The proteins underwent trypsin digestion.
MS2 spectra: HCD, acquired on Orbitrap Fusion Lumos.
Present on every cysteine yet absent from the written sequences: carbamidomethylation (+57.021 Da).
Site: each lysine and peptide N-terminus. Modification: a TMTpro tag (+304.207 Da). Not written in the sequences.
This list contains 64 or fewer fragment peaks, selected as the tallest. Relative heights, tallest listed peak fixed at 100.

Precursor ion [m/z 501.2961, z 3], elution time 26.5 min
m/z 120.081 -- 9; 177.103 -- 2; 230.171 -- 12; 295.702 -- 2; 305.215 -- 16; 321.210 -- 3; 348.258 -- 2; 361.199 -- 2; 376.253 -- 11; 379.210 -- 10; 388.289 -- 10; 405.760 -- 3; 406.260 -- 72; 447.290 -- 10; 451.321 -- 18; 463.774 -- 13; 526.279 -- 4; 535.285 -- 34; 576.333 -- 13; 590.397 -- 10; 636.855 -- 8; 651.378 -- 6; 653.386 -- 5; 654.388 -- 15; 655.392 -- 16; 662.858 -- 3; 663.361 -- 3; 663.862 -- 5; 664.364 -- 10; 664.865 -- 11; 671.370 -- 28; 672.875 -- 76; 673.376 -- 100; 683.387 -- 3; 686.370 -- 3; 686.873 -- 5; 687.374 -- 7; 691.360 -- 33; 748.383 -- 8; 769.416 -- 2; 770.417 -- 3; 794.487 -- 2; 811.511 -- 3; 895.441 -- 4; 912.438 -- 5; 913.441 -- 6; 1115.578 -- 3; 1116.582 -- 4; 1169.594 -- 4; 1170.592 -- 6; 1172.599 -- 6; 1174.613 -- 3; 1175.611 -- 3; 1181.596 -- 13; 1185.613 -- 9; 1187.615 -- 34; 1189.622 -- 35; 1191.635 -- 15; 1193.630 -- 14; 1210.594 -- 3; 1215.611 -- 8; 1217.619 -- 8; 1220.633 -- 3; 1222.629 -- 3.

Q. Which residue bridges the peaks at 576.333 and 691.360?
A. The peaks are 115.027 apart, matching aspartate (D) with residue mass 115.027.

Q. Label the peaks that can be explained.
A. y_1 at 451.32, y_4 at 811.51, y_4(2+) at 406.26, y_5(2+) at 463.77, b_1 at 376.25, b_2 at 447.29, b_3 at 576.33, b_4 at 691.36, b_5 at 748.38, b_7(2+) at 526.28, y_2-NH3 at 590.40, y_2-NH3(2+) at 295.70, y_4-NH3 at 794.49, a_1 at 348.26, a_4 at 663.36, internal-GFR at 361.20, imm. F at 120.08, cleaved tag at 305.22

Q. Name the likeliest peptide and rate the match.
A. AAEDGFRK, probability 90%

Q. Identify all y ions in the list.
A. y1, y4 and y5.

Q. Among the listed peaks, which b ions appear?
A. b1, b2, b3, b4, b5 and b7.

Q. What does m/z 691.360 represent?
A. m/z: 691.360 | Ion: b_4 | Description: the first 4 residues (AAED), charge 1+

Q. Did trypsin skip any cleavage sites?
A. The count is 1, after R7.